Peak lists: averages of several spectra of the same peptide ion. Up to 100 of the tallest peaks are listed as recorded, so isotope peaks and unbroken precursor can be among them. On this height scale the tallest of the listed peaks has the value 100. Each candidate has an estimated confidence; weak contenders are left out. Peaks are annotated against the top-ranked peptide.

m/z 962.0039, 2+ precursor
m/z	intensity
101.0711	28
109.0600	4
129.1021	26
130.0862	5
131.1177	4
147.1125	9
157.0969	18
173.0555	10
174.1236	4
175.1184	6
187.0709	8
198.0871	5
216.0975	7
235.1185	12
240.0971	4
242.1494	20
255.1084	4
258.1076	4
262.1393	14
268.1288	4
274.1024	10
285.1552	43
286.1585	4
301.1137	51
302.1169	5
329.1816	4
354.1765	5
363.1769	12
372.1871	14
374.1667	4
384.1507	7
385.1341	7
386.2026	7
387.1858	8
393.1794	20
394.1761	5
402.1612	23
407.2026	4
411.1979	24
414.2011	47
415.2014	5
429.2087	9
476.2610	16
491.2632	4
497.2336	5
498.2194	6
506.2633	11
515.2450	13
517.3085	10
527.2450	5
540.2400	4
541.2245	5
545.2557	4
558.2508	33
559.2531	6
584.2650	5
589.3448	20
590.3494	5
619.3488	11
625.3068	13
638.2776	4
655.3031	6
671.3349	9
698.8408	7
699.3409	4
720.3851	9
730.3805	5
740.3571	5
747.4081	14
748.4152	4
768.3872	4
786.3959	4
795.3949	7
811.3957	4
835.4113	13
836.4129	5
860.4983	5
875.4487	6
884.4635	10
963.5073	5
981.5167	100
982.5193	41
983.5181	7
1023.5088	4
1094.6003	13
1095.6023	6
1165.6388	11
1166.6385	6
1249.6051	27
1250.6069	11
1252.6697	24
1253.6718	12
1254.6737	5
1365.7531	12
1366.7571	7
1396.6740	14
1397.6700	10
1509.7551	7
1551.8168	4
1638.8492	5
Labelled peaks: [(981.5167, "y8"), (285.1552, "b2"), (982.5193, "y8 isotope"), (558.2508, "b5"), (101.0711, "Q immonium"), (129.1021, "a1"), (411.1979, "b4-H2O"), (1252.6697, "y11"), (402.1612, "int. QSGE"), (589.3448, "int. PHQLI"), (242.1494, "int. QL"), (393.1794, "y3"), (157.0969, "b1"), (476.2610, "int. IPHQ"), (747.4081, "y6"), (372.1871, "b3"), (262.1393, "y2"), (1094.6003, "y9"), (363.1769, "int. PHQ"), (1253.6718, "y11 isotope"), (1365.7531, "y12"), (235.1185, "int. PH"), (1165.6388, "y10"), (506.2633, "y4"), (619.3488, "y5"), (884.4635, "y7"), (274.1024, "int. SGE"), (671.3349, "b6"), (429.2087, "b4"), (720.3851, "int. PHQLIM"), (147.1125, "y1"), (387.1858, "int. SGEL"), (187.0709, "int. GE"), (216.0975, "int. QS"), (983.5181, "y8 2nd isotope"), (1366.7571, "y12 isotope"), (559.2531, "b5 isotope"), (1095.6023, "y9 isotope"), (1166.6385, "y10 isotope"), (875.4487, "y16-NH3++"), (1638.8492, "y15"), (130.0862, "y1-NH3"), (541.2245, "b5-NH3"), (354.1765, "b3-H2O"), (730.3805, "y6-NH3"), (590.3494, "int. PHQLI isotope"), (394.1761, "y3 isotope"), (740.3571, "b7-H2O"), (198.0871, "int. QS-H2O"), (1254.6737, "y11 2nd isotope"), (748.4152, "y6 isotope"), (1551.8168, "y14"), (811.3957, "b8-H2O"), (491.2632, "y8++"), (286.1585, "b2 isotope"), (540.2400, "b5-H2O"), (268.1288, "b2-NH3")]
Sequences that fit:
#1 [+43.0058]-IQSGELSAIPHQLIMDK	99%
Monoisotopic mass: 1921.9931 Da; Bond coverage: 16 of 16; Protein match: D-tagatose-1,6-bisphosphate aldolase subunit GatZ (gatZ, P0C8J8); Residues: 390-406; Order taken from the database: none

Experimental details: Sampled organism(s): Escherichia coli. Fragmentation | HCD.